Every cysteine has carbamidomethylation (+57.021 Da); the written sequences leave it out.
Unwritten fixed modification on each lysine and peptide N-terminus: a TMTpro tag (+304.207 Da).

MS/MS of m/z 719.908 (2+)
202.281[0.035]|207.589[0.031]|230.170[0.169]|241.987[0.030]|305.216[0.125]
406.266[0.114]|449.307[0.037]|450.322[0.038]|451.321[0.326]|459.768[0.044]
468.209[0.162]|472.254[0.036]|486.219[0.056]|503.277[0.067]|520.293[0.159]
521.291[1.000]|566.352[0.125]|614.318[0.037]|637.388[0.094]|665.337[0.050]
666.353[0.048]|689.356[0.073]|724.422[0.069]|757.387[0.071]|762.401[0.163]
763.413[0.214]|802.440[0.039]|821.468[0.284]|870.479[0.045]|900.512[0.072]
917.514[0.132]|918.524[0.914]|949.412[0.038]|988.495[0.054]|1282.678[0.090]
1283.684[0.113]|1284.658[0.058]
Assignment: TDPPSADK
How sure: 0.99
Modified residues: only the fixed ones
Molecular formula: C50[13C]14H105N11[15N]4O21
Calculated mass: 1437.7961 Da
Share of listed intensity explained: 67%
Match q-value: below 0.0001
Source protein: GrpE protein homolog 1, mitochondrial (Grpel1, Q99LP6)
Protein's organism: Mus musculus
Measured neutral mass: 1437.801 Da
Order not shown by the fragments: none
Peak assignments: 521.291: b2, 918.524: y6, 451.321: y1, 821.468: y5, 468.209: internal PPSAD, 305.216: tag ion, 566.352: y2, 406.266: b1, 637.388: y3, 900.512: y6-H2O, 724.422: y4, 503.277: b2-H2O, 988.495: b7, 459.768: y6^2+, 802.440: b5

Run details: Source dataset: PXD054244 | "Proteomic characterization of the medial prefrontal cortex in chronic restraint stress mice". Sample origin: Mus musculus. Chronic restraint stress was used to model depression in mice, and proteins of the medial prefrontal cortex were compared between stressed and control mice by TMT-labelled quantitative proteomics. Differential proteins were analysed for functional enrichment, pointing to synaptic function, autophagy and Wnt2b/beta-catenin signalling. Sample details: material: medial prefrontal cortex. Enzyme used for proteolysis: trypsin. Spectra were acquired on Orbitrap Fusion Lumos.